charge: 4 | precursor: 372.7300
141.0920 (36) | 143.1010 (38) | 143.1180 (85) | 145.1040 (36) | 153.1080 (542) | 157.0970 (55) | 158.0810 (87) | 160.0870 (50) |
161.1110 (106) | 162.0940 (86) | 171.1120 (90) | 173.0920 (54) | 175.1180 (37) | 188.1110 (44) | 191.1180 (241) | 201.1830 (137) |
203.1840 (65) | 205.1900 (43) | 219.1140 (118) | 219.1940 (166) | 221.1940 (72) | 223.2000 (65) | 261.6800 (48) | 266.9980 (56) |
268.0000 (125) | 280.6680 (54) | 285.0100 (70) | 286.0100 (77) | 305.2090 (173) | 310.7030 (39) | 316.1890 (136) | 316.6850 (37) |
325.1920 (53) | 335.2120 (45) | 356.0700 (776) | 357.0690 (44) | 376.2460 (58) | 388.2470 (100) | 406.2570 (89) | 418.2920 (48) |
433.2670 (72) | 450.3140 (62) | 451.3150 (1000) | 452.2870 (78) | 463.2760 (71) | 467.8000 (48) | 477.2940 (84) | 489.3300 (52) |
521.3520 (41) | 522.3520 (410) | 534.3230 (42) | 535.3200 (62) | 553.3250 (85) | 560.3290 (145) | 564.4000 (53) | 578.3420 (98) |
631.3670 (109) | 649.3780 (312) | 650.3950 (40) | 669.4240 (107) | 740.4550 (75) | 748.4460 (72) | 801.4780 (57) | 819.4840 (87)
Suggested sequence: (itraq8)-TATAVAFAK(itraq8)
Est. probability: 99%
PTMs: an iTRAQ 8-plex tag on the N-terminus and an iTRAQ 8-plex tag on K9
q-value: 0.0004
Species: Phaeodactylum tricornutum
Observed mass: 1486.891 Da
Order taken from the database: none
Explained peaks:
* 451.3150 = y1
* 522.3520 = y2
* 649.3780 = b4
* 305.2090 = intact tag
* 560.3290 = b3-H2O
* 631.3670 = b4-H2O
* 669.4240 = y3
* 578.3420 = b3
* 406.2570 = b1
* 819.4840 = b6
* 477.2940 = b2
* 740.4550 = y4
* 748.4460 = b5
* 801.4780 = b6-H2O
* 261.6800 = y2++
* 335.2120 = y3++

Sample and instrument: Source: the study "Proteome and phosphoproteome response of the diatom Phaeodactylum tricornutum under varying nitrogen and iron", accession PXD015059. The sample comes from Phaeodactylum tricornutum. Conditions of this sample: material: cells. enzyme=trypsin. What were the spectra measured on? LTQ Orbitrap Velos.